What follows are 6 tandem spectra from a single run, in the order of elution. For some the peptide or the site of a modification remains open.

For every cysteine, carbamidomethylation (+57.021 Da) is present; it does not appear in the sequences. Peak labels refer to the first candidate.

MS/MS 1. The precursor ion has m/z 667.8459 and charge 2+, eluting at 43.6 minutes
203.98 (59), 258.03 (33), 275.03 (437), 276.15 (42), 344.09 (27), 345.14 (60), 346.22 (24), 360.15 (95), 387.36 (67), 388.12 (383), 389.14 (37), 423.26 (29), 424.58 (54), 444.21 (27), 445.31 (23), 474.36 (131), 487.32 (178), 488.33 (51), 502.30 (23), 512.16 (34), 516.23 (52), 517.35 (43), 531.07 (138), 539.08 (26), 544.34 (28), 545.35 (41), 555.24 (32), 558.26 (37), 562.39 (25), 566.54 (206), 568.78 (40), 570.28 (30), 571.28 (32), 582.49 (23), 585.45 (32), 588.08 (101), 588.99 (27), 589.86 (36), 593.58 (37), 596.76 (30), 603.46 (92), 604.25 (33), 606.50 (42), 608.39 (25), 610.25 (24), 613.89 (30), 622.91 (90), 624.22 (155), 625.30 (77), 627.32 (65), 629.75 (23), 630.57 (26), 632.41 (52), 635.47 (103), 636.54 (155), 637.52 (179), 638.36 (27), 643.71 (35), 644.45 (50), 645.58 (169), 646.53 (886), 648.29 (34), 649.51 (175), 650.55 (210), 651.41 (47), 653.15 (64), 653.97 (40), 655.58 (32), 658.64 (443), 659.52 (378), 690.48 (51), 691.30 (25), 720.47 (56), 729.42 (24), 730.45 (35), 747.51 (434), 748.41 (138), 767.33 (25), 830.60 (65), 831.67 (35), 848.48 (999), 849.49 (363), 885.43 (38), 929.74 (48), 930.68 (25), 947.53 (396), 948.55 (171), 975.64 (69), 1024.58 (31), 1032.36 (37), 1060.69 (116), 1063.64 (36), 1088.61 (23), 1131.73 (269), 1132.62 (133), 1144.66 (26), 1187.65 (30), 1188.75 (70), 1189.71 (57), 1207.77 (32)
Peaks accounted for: 275.03: b2, 360.15: y4 or a3, 388.12: b3, 389.14: b3 M+1, 474.36: y10(2+), 487.32: b4, 488.33: b4 M+1, 531.07: y11(2+), 566.54: y12(2+) or b11(2+), 570.28: b5-H2O, 585.45: y6-H2O, 588.08: b5, 588.99: b5 M+1, 603.46: y6, 627.32: b6-H2O, 645.58: b6, 658.64: prec-H2O(2+), 690.48: y7, 691.30: y7 M+1, 729.42: y8-H2O, 730.45: y8-NH3, 747.51: y8, 748.41: y8 M+1, 830.60: y9-H2O, 831.67: y9-H2O M+1, 848.48: y9, 849.49: y9 M+1, 947.53: y10, 948.55: y10 M+1, 975.64: b9, 1060.69: y11, 1131.73: y12 or b11, 1188.75: b12, 1189.71: b12 M+1
Candidate: [+43.0058]-CALVTGSSRGVGK [highly likely]
Formula: C53H95N19O19S | Cleavages seen: 8 of 12 | Organism: Bacillus subtilis | Neutral mass: 1333.677 Da | Residues whose order the peaks leave open: C1-A2, S8-R9, G10-G12

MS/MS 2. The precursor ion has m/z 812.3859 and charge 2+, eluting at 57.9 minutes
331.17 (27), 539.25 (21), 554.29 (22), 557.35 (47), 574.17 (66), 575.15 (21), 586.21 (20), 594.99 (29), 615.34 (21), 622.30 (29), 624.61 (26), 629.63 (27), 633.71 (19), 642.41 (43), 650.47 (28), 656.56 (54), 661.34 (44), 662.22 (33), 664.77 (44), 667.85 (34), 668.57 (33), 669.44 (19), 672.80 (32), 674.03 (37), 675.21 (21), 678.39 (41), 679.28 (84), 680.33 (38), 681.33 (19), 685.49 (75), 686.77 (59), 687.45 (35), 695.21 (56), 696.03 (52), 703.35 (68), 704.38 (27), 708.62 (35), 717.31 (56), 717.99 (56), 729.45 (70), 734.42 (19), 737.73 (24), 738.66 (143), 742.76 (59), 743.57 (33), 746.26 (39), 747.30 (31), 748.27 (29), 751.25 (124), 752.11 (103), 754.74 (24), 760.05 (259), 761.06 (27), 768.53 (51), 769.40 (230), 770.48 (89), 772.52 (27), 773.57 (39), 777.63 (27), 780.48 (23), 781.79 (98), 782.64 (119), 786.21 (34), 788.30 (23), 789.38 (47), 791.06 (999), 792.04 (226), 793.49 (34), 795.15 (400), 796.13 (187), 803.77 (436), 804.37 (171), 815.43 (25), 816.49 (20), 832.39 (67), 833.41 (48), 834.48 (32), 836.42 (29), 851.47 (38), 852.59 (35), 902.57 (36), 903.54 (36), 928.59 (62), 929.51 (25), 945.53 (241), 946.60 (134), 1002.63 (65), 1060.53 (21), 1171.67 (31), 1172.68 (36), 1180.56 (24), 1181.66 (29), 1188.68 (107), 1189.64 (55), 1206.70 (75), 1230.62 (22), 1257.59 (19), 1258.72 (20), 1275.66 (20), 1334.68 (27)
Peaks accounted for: 331.17: y3-H2O, 557.35: b4-NH3, 622.30: y6, 661.34: y7-H2O, 679.28: y7, 680.33: y7 M+1, 685.49: b5-H2O, 703.35: b5, 704.38: b5 M+1, 760.05: b13(2+), 803.77: prec-H2O(2+), 804.37: a6, 815.43: b6-NH3, 832.39: b6, 928.59: b7-NH3, 929.51: b7-NH3 M+1, 945.53: b7, 946.60: b7 M+1, 1002.63: b8, 1171.67: b10-NH3, 1188.68: b10, 1257.59: b11-H2O, 1258.72: b11-NH3, 1275.66: b11, 1334.68: y12
Candidate: [+43.0058]-FVKREEIGGESNES [more likely than not]
Neutral mass: 1622.757 Da

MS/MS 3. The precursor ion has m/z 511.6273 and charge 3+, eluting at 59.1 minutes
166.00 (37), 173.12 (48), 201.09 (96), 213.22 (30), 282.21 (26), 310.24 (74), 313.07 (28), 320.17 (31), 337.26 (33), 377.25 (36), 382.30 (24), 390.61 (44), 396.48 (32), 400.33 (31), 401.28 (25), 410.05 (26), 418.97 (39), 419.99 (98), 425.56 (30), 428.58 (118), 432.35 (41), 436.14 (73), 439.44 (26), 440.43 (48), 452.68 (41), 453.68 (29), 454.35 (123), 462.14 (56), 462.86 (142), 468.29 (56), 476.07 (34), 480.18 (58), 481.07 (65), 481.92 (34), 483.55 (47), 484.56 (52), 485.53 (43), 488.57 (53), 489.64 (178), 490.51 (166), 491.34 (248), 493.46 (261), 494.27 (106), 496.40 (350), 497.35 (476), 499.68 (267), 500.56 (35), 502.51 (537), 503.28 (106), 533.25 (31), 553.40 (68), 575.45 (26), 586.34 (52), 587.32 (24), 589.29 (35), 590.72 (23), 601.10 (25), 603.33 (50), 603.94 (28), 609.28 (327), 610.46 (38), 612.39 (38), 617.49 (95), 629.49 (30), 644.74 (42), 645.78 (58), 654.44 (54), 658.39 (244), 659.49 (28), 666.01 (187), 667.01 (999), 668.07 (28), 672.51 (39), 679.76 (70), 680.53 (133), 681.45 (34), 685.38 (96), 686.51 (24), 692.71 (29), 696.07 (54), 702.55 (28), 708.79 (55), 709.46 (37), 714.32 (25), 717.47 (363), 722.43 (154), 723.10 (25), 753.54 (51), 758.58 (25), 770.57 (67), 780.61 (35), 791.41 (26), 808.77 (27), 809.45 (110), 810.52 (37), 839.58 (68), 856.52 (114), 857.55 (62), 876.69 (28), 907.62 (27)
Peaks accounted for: 201.09: b2, 310.24: y2, 428.58: b4, 462.86: b8(2+), 496.40: y4, 497.35: a5, 609.28: y5, 610.46: y5 M+1, 617.49: y10(2+), 654.44: b6, 667.01: y11(2+), 685.38: b12-NH3(2+) or b12-H2O(2+), 717.47: y12(2+), 753.54: b7, 780.61: y6
Candidate: VTVKPEVK[+43.0058]LGEYK [highly likely]
Formula: C70H117N17O21 | Cleavages seen: 9 of 12 | Organism: Bacillus subtilis | Neutral mass: 1531.860 Da | Residues whose order the peaks leave open: P5-E6, G10-E11, Y12-K13

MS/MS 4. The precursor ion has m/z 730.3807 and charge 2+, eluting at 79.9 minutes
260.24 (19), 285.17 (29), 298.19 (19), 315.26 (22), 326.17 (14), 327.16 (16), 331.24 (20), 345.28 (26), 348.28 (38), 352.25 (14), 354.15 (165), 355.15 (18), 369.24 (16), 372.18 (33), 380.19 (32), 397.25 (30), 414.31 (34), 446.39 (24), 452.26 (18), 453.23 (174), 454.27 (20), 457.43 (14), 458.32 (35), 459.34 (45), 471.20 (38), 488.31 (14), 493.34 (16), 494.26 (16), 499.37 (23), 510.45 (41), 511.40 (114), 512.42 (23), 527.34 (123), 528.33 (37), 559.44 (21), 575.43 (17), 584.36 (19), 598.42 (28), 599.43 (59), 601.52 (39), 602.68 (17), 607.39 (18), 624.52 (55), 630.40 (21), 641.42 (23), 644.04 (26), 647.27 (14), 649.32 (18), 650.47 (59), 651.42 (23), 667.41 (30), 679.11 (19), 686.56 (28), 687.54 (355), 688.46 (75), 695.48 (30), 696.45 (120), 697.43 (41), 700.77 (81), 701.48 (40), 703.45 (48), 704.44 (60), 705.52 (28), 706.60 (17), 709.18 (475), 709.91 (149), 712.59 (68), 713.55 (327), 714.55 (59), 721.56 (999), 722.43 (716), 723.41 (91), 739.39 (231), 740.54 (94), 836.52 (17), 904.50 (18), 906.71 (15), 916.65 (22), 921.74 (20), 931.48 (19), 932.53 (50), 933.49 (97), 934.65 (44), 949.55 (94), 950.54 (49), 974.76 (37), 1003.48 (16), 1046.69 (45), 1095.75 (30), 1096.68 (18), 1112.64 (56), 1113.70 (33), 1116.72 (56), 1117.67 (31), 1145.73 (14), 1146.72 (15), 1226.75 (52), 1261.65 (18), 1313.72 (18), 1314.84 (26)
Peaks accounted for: 315.26: b2, 331.24: y3-NH3, 348.28: y3, 397.25: b3-NH3, 414.31: b3, 499.37: a4, 510.45: b4-NH3, 511.40: y4, 512.42: y4 M+1, 527.34: b4, 528.33: b4 M+1, 703.45: y6-H2O, 704.44: y6-NH3, 705.52: y6-NH3 M+1, 739.39: b6, 740.54: b6 M+1, 932.53: b8-NH3, 933.49: y8, 934.65: y8 M+1, 949.55: b8, 950.54: b8 M+1, 1046.69: y9, 1112.64: b9, 1113.70: b9 M+1, 1226.75: b10, 1313.72: b11
Candidate: [+43.0058]-RDVLPDPIYNSK [more likely than not]
Neutral mass: 1458.747 Da

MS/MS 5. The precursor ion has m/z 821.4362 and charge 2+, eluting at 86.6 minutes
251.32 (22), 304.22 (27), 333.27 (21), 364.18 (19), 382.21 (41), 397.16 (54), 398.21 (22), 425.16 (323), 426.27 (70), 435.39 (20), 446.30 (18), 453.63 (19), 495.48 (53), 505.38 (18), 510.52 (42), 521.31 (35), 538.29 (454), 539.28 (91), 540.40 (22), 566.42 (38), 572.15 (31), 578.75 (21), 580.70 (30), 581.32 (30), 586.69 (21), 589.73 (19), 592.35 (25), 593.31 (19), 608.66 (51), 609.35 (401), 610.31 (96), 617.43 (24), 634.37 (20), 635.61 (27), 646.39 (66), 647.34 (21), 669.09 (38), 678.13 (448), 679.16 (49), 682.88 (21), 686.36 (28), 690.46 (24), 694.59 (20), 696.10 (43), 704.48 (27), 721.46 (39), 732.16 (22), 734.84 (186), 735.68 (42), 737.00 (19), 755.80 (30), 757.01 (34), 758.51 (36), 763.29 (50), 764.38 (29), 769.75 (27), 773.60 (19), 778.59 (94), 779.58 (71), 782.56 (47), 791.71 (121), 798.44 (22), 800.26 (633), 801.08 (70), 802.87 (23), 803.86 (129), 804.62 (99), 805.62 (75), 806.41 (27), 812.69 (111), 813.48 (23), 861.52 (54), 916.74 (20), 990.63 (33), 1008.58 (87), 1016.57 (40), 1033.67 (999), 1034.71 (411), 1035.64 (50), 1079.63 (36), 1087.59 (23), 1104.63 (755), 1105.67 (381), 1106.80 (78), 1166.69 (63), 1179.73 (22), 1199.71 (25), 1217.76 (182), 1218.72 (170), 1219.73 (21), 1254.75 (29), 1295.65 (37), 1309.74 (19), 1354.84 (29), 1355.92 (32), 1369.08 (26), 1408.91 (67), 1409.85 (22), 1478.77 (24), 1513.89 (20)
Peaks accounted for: 333.27: y3, 397.16: a3, 425.16: b3, 426.27: b3 M+1, 446.30: y4, 538.29: b4, 539.28: b4 M+1, 581.32: a5, 609.35: b5, 610.31: b5 M+1, 617.43: y6-NH3, 634.37: y6, 678.13: y13(2+), 704.48: y7-NH3, 721.46: y7, 734.84: y14(2+), 812.69: prec-H2O(2+), 1008.58: b9, 1016.57: y10-NH3, 1033.67: y10, 1034.71: y10 M+1, 1087.59: y11-NH3, 1104.63: y11, 1105.67: y11 M+1, 1199.71: y12-H2O, 1217.76: y12, 1218.72: y12 M+1, 1309.74: b12, 1354.84: y13, 1478.77: b14-NH3
Candidate: [+43.0058]-MIHLAPNTSSTIVSK [highly likely]
Formula: C70H120N20O23S | Cleavages seen: 9 of 14 | Organism: Bacillus subtilis | Neutral mass: 1640.858 Da | Residues whose order the peaks leave open: P6-T8, S10-T11, V13-K15

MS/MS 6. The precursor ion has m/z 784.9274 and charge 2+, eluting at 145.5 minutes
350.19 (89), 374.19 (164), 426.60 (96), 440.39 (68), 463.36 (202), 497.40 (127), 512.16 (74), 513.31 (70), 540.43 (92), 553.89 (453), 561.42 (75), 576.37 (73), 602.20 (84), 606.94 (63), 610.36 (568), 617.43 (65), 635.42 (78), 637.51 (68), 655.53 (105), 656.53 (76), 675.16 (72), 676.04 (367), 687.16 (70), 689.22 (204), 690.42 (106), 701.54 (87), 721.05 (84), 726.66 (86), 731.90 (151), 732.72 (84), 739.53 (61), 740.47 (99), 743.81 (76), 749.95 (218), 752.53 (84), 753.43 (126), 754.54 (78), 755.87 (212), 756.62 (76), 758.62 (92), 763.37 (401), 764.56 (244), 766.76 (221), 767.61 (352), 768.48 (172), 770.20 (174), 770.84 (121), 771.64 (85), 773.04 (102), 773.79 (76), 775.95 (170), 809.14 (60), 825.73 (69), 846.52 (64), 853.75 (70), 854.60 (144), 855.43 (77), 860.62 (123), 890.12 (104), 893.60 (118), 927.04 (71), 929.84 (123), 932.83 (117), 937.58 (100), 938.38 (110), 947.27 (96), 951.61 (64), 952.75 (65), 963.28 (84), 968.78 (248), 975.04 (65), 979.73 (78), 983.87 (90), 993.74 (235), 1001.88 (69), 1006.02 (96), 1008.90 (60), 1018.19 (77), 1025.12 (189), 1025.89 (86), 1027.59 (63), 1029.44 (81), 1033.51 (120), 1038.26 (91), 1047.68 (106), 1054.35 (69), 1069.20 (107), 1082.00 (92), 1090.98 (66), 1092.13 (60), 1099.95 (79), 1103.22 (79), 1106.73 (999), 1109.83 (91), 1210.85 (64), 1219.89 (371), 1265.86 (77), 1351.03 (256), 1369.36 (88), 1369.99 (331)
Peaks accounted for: 350.19: y3, 426.60: b3, 463.36: y4, 540.43: b4, 553.89: b9(2+), 576.37: y5, 637.51: b5-H2O, 655.53: b5, 676.04: b11(2+), 752.53: b6, 775.95: prec-H2O(2+), 993.74: b8, 1106.73: b9, 1219.89: b10, 1351.03: b11, 1369.99: y12
Candidate: [+43.0058]-RLLNDPQLILMEA [more likely than not]
Neutral mass: 1567.840 Da

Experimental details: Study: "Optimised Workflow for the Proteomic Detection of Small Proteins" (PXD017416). Sampled organism(s): Bacillus subtilis subsp. subtilis str. 168. Cells sonicated; optional small-protein enrichment on 8.5 nm pore styrene-divinylbenzene resin; TCEP/iodoacetamide; digestion with trypsin, Lys-C or Arg-C (RapiGest in main experiment); C18 tips; nanoLC C18 20 cm; top20 CID on Orbitrap Elite or top10 HCD on Q Exactive. Sample conditions: strain: 168 trp+; material: cells; extract: Lys-C digest; method: LTQ Orbitrap Elite, CID. Digest: trypsin. The peptide ions were fragmented by CID. Expect fragment mass errors of up to 0.5 m/z.